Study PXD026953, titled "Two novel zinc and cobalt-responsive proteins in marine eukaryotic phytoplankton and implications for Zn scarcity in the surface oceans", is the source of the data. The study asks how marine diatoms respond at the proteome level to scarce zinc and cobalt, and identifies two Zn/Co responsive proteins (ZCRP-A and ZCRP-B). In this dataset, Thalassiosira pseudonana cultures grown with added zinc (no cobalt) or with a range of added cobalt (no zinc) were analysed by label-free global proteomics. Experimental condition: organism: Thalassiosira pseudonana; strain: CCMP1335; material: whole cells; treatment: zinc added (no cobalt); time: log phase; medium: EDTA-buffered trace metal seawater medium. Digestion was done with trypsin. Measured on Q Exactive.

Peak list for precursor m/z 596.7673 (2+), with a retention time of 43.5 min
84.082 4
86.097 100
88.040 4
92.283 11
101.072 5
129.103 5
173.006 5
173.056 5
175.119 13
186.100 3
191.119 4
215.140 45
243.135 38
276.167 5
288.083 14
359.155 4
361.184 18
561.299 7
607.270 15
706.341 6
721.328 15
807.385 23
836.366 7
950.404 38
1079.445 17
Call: IENDC[+57.0215]SIGER
Estimated confidence: secure, 99%
Modifications: carbamidomethylation on C5
Error: +0.9 ppm
Explained intensity: 73%
Bonds covered: 7 of 9
Residues whose order the peaks leave open: S6-I7, G8-E9
Fragment ions: {"y1+ +R": 175.119, "y3+ +GE": 361.184, "y5+ +SI": 561.299, "y6+ +C[+57.0215]": 721.328, "y7+ +D": 836.366, "y8+ +N": 950.404, "y9+ +E": 1079.445, "b2+ +IE": 243.135, "a2+": 215.140, "imm(L/I)": 86.097, "imm(D)": 88.040}